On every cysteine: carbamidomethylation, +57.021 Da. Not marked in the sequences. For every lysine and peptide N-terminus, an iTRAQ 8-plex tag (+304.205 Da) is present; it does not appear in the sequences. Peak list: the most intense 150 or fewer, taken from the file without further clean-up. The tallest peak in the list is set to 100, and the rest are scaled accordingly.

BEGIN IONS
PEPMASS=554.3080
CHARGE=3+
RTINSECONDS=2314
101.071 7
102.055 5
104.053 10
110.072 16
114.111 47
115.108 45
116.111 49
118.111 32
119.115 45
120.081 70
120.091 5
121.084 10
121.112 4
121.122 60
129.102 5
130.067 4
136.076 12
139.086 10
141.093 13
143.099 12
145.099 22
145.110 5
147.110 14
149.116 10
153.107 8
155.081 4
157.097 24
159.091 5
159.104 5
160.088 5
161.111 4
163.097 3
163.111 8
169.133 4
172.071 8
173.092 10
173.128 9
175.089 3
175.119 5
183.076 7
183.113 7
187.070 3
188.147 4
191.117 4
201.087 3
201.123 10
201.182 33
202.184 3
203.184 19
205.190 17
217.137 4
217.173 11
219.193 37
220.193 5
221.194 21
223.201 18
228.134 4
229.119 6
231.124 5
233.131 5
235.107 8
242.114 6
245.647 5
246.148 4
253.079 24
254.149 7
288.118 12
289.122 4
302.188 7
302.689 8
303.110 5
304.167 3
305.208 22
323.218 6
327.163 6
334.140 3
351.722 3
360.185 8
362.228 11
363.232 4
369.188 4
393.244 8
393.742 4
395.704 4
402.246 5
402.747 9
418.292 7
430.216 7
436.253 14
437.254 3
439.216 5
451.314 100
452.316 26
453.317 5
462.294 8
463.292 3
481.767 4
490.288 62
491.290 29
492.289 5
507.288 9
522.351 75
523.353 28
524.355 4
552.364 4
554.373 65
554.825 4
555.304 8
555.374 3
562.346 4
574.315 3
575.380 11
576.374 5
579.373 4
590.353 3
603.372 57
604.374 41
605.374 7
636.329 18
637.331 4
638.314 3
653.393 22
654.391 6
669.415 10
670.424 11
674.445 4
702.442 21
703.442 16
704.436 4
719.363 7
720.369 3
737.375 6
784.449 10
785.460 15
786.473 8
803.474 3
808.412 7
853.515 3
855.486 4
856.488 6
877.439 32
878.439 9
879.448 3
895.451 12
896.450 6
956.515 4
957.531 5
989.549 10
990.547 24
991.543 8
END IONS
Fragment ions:
| m/z | ion |
|---|---|
| 102.055 | imm(E) |
| 104.053 | imm(M) |
| 114.111 | tag reporter |
| 115.108 | tag reporter |
| 116.111 | tag reporter |
| 118.111 | tag reporter |
| 119.115 | tag reporter |
| 121.112 | tag reporter |
| 121.122 | tag reporter |
| 305.208 | intact tag |
| 436.253 | b_1 |
| 437.254 | b_1 iso1 |
| 451.314 | y_1 |
| 452.316 | y_1 iso1 |
| 453.317 | y_1 iso2 |
| 507.288 | b_2 |
| 522.351 | y_2 |
| 523.353 | y_2 iso1 |
| 524.355 | y_2 iso2 |
| 636.329 | b_3 |
| 637.331 | b_3 iso1 |
| 653.393 | y_3 |
| 654.391 | y_3 iso1 |
| 719.363 | b_4-H2O |
| 720.369 | b_4-H2O iso1 |
| 737.375 | b_4 |
| 808.412 | b_5 |
| 853.515 | y_5 |
| 877.439 | b_6-H2O |
| 878.439 | b_6-H2O iso1 |
| 879.448 | b_6-H2O iso2 |
| 895.451 | b_6 |
| 896.450 | b_6 iso1 |
Match: MAETASIMAK
How sure: firm
Other possibilities: nothing close
Modified residues: only the fixed ones
Mass error: -7.7 ppm
Peptide ends: one end was not made by the enzyme
Residues whose order the peaks leave open: none

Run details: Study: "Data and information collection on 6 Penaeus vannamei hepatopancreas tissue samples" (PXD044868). Species: Penaeus vannamei. Enzyme used for proteolysis: trypsin. Mass spectrometer: Q Exactive HF.